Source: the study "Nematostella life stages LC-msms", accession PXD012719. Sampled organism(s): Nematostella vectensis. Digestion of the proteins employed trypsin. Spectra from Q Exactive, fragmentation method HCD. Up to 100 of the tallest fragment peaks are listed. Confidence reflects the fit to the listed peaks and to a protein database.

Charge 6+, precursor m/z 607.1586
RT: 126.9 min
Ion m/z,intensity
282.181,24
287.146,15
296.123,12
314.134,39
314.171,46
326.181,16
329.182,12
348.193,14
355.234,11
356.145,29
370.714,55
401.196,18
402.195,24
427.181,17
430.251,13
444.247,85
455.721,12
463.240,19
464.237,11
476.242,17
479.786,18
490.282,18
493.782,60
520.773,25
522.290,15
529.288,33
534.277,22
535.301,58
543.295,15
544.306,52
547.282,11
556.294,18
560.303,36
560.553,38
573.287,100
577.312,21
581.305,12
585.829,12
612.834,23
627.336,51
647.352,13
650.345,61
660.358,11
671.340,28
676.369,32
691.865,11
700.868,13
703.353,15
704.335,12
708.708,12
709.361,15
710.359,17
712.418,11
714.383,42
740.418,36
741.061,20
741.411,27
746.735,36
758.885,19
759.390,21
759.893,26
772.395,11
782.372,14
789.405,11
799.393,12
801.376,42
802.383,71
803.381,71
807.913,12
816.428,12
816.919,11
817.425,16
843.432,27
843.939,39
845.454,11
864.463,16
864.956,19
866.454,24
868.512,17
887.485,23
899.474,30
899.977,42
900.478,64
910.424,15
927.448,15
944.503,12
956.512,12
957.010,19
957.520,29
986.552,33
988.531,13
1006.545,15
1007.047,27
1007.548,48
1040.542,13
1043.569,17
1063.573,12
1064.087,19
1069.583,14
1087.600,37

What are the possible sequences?
RGYLHIFVTPDTPNSVVRDFVALLQQHAHGLH, 0.99

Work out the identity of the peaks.
mz,ion
296.123,int. TPD-H2O
314.134,int. TPD
314.171,b5^2+
326.181,y3
348.193,int. FVT
355.234,int. LLQ
370.714,b6^2+
444.247,b7^2+
455.721,y8-NH3^2+
463.240,y4
464.237,y8^2+
490.282,b4
493.782,b8^2+
520.773,y9^2+
534.277,y5
535.301,b9-H2O^2+
544.306,b9^2+
577.312,y10^2+
581.305,y15^3+
612.834,y11^2+
627.336,b5
647.352,y17^3+
650.345,b11^2+
671.340,y6
676.369,y18^3+
691.865,b12-H2O^2+
700.868,b12^2+
714.383,y19^3+
740.418,b6
746.735,y20^3+
772.395,b20^3+
782.372,y7-NH3
799.393,y7
887.485,b7
899.474,b16^2+
899.977,b16^2+ iso1
900.478,b16^2+ iso2
910.424,y8-NH3
927.448,y8
986.552,b8
1040.542,y9
1069.583,b9-H2O
1087.600,b9